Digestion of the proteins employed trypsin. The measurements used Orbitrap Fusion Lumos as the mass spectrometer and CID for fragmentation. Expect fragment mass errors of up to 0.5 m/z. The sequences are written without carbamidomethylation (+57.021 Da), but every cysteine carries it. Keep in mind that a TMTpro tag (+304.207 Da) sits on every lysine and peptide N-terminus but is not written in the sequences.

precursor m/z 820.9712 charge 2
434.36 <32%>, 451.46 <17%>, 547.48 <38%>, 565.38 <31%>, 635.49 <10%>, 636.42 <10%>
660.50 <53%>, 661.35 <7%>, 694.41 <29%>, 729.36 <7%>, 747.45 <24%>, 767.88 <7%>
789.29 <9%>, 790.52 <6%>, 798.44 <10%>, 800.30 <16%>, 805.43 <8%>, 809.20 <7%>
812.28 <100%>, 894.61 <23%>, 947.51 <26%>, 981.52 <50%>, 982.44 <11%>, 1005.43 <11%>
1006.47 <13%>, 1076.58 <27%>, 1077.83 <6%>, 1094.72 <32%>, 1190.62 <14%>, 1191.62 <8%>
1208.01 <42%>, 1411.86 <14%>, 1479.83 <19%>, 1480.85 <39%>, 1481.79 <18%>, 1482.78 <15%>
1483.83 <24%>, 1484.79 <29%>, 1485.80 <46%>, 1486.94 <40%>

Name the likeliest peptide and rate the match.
{"ELLSAEENK": "99%"}

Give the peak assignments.
  434.36 b1
  451.46 y1
  547.48 b2
  565.38 y2
  660.50 b3
  661.35 b3 13C
  694.41 y3
  729.36 b4-H2O
  747.45 b4
  805.43 y4-H2O
  812.28 parent-H2O²⁺
  894.61 y5
  947.51 b6
  981.52 y6
  982.44 y6 13C
  1076.58 b7
  1094.72 y7
  1190.62 b8
  1191.62 b8 13C
  1208.01 y8

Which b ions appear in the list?
b1, b2, b3, b4, b6, b7 and b8.

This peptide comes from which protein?
SAFB-like transcription modulator (SLTM, Q9NWH9), residues 141 to 149.

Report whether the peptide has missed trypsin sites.
None present.

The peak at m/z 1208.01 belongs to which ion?
m/z 1208.01 is y8: the last 8 residues (LLSAEENK), charge 1+.